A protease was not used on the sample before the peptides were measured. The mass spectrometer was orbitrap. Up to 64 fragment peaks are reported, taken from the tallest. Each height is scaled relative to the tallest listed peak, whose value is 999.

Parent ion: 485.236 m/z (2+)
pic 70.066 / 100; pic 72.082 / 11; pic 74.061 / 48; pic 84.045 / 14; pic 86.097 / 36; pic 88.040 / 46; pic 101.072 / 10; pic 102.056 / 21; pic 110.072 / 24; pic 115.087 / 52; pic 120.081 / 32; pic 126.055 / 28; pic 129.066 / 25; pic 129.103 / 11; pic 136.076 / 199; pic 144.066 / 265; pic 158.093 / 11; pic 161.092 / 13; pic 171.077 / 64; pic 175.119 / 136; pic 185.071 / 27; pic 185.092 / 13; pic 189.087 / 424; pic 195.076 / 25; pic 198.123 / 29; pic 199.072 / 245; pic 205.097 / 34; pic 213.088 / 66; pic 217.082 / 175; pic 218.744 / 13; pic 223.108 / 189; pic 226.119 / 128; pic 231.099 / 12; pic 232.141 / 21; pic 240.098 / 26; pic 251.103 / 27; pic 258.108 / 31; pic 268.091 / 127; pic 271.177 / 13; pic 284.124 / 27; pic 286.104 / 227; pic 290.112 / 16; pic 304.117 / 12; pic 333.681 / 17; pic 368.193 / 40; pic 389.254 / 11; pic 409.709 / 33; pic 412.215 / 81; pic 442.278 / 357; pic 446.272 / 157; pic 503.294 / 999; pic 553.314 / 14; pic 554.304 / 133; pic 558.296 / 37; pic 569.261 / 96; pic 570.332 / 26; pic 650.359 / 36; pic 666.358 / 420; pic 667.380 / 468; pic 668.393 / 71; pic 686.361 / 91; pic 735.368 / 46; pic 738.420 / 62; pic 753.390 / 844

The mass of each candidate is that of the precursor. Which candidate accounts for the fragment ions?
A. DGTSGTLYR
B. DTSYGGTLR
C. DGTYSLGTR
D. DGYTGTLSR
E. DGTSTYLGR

The answer is B, DTSYGGTLR.

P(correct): 99%
Peak annotations:
175.119,y1
389.254,y3
446.272,y4
503.294,y5
666.358,y6
333.681,y6^2
753.390,y7
217.082,b2
304.117,b3
158.093,y1-NH3
271.177,y2-NH3
368.193,y7-H2O^2
199.072,b2-H2O
286.104,b3-H2O
88.040,a1
189.087,a2
223.108,int(SY-CO)
251.103,int(SY)
74.061,Imm-T
86.097,Imm-L/I
136.076,Imm-Y